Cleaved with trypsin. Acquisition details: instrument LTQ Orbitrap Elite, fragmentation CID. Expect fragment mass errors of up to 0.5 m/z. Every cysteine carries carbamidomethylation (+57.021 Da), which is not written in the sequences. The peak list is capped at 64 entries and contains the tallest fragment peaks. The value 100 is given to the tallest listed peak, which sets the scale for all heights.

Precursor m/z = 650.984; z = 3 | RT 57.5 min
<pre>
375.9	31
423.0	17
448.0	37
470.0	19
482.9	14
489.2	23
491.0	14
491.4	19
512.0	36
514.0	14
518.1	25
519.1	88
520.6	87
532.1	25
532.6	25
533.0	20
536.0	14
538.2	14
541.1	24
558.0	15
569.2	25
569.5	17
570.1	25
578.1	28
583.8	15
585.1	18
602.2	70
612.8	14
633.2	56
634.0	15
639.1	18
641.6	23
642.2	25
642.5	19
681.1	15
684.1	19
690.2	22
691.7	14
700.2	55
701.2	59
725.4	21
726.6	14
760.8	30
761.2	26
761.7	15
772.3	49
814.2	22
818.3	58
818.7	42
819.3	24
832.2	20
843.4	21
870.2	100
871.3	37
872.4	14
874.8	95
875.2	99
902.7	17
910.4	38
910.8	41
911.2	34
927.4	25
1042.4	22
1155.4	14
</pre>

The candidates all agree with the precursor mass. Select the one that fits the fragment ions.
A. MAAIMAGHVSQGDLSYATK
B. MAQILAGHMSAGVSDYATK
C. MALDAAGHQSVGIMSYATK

Option C, MALDAAGHQSVGIMSYATK. In terms of matched b and y ions, the counts are 9 for A, 8 for B and 15 for C.

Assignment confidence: near certain
Peak annotations: {"b9^2": 448.0, "b10-H2O^2": 482.9, "y5": 569.2, "b12^2": 570.1, "y17^3 or y11-H2O^2": 583.8, "y13^2": 690.2, "b14^2": 691.7, "y6": 700.2, "y14^2": 725.4, "y15^2": 760.8, "y16^2": 818.3, "y8": 870.2, "y8 M+1": 871.3, "y17^2": 875.2, "y18^2": 910.8}